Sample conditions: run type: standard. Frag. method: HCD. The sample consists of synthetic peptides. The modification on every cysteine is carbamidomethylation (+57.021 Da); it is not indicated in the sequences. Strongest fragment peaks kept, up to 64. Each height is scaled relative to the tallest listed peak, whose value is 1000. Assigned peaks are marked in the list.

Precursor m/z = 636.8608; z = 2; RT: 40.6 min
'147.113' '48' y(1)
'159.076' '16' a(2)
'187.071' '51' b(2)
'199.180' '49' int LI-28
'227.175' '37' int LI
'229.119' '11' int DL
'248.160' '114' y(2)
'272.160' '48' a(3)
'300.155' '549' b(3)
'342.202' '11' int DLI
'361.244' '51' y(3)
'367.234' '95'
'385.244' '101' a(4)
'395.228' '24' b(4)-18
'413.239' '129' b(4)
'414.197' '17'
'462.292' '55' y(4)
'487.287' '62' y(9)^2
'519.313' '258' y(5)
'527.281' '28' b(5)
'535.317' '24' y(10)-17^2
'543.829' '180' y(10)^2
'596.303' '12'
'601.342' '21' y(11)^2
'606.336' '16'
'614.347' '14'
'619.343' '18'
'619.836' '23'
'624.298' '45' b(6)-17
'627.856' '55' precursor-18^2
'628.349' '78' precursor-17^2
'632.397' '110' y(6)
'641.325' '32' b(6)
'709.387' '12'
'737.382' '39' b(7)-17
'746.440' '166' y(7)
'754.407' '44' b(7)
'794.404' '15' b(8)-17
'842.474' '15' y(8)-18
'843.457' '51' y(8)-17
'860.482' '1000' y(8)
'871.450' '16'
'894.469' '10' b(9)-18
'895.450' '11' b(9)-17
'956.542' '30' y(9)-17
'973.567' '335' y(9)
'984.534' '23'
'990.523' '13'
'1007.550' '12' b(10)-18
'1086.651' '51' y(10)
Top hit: ADLINNLGTITK - 99%
Elemental formula: C55H97N15O19 | Error: -1.2 ppm | Matched intensity: 94% | Observed mass: 1271.707 Da | Order not shown by the fragments: none